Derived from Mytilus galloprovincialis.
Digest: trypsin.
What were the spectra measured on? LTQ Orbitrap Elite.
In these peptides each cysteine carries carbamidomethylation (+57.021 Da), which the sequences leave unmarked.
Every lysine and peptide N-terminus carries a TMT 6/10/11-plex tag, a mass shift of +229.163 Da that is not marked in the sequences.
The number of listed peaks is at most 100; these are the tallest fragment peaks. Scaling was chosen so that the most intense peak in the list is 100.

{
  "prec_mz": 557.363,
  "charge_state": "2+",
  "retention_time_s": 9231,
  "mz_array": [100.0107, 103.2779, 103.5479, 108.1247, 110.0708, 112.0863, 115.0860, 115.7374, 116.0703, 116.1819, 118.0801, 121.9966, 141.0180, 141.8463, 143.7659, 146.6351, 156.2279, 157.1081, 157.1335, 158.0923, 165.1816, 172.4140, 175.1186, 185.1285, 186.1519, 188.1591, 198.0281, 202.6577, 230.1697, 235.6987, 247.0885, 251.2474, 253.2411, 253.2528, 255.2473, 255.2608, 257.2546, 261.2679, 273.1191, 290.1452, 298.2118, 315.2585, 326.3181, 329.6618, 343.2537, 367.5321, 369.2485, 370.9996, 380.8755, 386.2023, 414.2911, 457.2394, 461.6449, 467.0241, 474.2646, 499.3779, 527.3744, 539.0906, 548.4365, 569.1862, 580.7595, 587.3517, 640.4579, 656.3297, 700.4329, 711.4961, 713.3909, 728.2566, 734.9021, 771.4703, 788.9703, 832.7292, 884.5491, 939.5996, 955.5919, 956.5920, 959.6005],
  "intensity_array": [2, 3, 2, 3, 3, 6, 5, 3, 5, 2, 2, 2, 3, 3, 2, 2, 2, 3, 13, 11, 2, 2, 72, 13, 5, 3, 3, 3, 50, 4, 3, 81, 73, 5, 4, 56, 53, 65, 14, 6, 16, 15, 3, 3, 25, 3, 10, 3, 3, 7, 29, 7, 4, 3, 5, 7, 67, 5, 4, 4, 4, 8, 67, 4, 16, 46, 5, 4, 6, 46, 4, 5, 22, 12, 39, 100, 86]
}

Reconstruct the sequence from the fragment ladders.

The neutral mass calculated from the precursor m/z 557.363 and charge 2+ is 1112.711 Da.

y fragments, read from the C-terminus, starting with one water and one proton (19.018):
y1 175.1186: +156.1008 = R
y2 290.1452: +115.0266 = D
y4 474.2646: +184.1194 = a gap (could be A + L/I, in either order)
y5 587.3517: +113.0871 = L/I
y6 700.4329: +113.0812 = L/I
y7 771.4703: +71.0374 = A
The whole peptide (MH+) lies 342.25 above the last y ion, matching L/I with the terminal +229.16

b ladder, starting at 1.007 for a proton, read from the N-terminus:
b1 343.2537: +342.2464 = L/I with the terminal +229.16
b2 414.2911: +71.0374 = A
b3 527.3744: +113.0833 = L/I
b4 640.4579: +113.0835 = L/I
b5 711.4961: +71.0382 = A
b7 939.5996: +228.1035 = a gap (could be D + L/I, or E + V, or M + P, or N + N, in either order)
From the final b ion to the full peptide (MH+, water subtracted): 156.11 = R

Across the two ladders, b 711.4961 to the complement of y 290.1452: 113.08 = L/I

Result: LALLALDR, 1112.712 Da (calculated). Note that the steps do not separate L from I.

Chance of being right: 99%
Assignments: 112.0863 immonium R-NH3; 157.1081 y1-H2O; 158.0923 y1-NH3; 175.1186 y1; 230.1697 tag ion; 273.1191 y2-NH3; 290.1452 y2; 298.2118 int(ALL); 315.2585 a1; 343.2537 b1; 369.2485 int(ALLA); 386.2023 y3-NH3; 414.2911 b2; 457.2394 y4-NH3; 474.2646 y4; 499.3779 a3; 527.3744 b3; 587.3517 y5; 640.4579 b4; 700.4329 y6; 711.4961 b5; 771.4703 y7; 939.5996 b7